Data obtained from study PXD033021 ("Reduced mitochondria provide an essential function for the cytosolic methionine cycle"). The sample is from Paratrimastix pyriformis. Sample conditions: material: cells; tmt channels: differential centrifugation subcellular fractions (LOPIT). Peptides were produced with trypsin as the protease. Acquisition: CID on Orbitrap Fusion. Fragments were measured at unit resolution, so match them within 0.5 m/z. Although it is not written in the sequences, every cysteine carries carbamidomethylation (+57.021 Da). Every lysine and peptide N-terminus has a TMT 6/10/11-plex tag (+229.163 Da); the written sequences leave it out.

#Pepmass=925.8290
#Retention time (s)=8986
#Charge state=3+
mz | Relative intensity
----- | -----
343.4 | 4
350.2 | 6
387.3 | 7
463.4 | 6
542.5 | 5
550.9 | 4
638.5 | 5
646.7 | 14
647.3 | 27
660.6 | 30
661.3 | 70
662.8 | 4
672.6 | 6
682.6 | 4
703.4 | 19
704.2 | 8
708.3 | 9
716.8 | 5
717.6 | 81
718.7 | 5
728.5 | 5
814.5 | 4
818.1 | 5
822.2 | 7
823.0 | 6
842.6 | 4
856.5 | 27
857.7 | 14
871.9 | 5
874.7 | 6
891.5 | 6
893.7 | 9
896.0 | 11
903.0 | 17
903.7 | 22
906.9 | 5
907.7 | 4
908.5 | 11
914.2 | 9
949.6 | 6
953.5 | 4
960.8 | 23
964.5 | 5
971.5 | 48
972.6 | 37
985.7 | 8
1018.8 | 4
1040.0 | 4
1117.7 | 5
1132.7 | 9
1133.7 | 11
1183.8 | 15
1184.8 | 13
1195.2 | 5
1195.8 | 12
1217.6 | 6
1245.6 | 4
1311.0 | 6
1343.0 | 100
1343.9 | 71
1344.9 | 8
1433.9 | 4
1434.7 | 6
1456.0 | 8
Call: IAQWQDPDHLPIFEPGLSDLVR
Probability: 0.99
Also possible: none close
Formula: C125[13C]4H196N31[15N]O36 | Precursor error: +2.1 ppm | Intensity explained: 62% | Backbone bonds with an ion: 10 of 21
Labelled peaks:
387.3: y3
985.7: y9
1132.7: y10
1245.6: y11
1343.0: y12
1456.0: y13
903.0: y16++
1117.7: y19++
343.4: b1
542.5: b3
971.5: b6
1183.8: b8
661.3: b9++
1433.9: b10
717.6: b10++
896.0: b13++
1195.2: b19++
856.5: y8 or b5
960.8: y17++ or b14++
972.6: b6 isotope
1184.8: b8 isotope
1343.9: y12 isotope